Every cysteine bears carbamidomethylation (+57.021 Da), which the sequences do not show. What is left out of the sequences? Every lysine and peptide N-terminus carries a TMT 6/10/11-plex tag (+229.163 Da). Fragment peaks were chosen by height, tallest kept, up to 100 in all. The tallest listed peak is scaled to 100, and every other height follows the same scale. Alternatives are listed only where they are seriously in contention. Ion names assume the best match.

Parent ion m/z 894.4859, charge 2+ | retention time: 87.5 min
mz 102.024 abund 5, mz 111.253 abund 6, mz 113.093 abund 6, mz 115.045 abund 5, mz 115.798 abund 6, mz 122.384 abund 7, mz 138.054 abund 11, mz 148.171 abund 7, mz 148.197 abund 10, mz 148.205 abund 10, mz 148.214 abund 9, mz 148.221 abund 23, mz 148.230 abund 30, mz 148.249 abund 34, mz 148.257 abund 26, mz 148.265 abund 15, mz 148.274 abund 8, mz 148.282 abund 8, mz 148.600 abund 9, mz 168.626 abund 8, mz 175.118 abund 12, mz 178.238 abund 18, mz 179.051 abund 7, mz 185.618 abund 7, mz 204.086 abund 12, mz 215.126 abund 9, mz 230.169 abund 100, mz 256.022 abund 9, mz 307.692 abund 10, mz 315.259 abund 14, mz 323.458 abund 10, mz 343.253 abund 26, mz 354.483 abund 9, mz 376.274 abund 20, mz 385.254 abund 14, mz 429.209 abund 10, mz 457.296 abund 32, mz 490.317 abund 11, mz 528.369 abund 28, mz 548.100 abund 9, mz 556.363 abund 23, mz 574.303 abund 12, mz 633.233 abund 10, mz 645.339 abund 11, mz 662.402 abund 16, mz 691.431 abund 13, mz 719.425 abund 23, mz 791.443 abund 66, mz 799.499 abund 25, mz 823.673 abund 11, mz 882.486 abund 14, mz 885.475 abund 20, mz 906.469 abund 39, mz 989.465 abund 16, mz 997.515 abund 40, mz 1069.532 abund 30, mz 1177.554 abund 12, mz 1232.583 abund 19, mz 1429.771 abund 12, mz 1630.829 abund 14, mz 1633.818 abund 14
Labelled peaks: y1 at 175.12, y3 at 385.25, y7 at 799.50, y14 at 1429.77, b3 at 574.30, b4 at 645.34, b8 at 989.47, b10 at 1177.55, p-H2O 2+ at 885.48, intact tag at 230.17
Candidates, best first:
* EQSASAADSTILPLR (65%)
* EQSASAADSTLLPLR (15%)
Precursor neutral mass: 1786.957 Da
Likely also present: INVYYNEATGGK/2 at m/z 893.99, with y1 at 376.27, b2 at 457.30, y3 at 490.32, b3 at 556.36, y5 at 662.40, b4 at 719.43, y6 at 791.44, b5 at 882.49

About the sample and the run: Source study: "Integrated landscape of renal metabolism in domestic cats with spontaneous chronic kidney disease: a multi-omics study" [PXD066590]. The sample originates from Felis catus. The sample: material: kidney cortex. Proteins were subjected to digestion with trypsin. Instrument = Orbitrap Fusion Lumos.